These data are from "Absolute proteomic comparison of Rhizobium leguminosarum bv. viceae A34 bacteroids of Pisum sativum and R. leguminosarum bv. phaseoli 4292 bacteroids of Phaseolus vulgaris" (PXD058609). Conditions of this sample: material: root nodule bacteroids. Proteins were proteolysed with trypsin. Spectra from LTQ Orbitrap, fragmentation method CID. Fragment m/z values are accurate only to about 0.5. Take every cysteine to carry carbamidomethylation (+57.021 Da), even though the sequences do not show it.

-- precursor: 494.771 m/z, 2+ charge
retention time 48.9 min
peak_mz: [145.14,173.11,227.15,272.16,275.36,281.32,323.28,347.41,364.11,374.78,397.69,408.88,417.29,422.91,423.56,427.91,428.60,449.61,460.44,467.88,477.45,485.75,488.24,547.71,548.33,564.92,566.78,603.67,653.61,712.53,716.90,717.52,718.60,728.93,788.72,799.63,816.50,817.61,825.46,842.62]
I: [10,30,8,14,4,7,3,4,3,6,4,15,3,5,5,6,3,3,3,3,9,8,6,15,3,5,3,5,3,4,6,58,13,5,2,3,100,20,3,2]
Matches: {"TAVNDDILK": "very strong, 99%"}
Formula: C42H73N11O16; Matched intensity: 68%; Organism: Rhizobium leguminosarum; Measured neutral mass: 987.527 Da; Order not shown by the fragments: T1-A2, N4-D5, D6-L8
Fragment ions:
145.14,a2+
173.11,b2+
272.16,b3+
408.88,y7++
485.75,prec-H2O++
488.24,y4+
717.52,y6+
718.60,y6+ isotope
816.50,y7+
817.61,y7+ isotope
825.46,b8-NH3+
842.62,b8+